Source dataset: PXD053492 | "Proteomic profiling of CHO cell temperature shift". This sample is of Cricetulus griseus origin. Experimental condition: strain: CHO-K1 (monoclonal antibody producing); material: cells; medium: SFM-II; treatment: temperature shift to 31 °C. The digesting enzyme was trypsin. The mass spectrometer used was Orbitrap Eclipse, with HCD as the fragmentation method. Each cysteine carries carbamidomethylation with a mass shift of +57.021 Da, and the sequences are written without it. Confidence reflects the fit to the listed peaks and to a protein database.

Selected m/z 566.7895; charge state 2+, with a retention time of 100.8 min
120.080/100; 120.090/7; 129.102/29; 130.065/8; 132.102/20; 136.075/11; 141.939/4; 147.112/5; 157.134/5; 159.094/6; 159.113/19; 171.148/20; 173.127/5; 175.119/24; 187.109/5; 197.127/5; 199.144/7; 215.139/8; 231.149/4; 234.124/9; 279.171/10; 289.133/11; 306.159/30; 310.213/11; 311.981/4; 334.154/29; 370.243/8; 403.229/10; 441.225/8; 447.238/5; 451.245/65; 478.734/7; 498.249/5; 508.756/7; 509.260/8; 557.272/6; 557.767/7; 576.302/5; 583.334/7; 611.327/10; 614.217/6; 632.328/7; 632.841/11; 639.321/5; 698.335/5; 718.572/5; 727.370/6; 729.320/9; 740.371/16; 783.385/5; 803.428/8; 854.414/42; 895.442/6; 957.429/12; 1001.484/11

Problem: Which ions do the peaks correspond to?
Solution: y(1)+ +I at 132.102, y(2)+ +F at 279.171, b(4)+ at 441.225, b(5)+ +G at 498.249, b(6)+ +I at 611.327, b(7)+ +E at 740.371, b(8)+ +N at 854.414, b(9)+ +F at 1001.484, a(2)+ at 129.102, a(6)+ at 583.334, Imm-F at 120.080

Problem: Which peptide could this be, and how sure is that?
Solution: {"GVFHGIENFI": "99%"}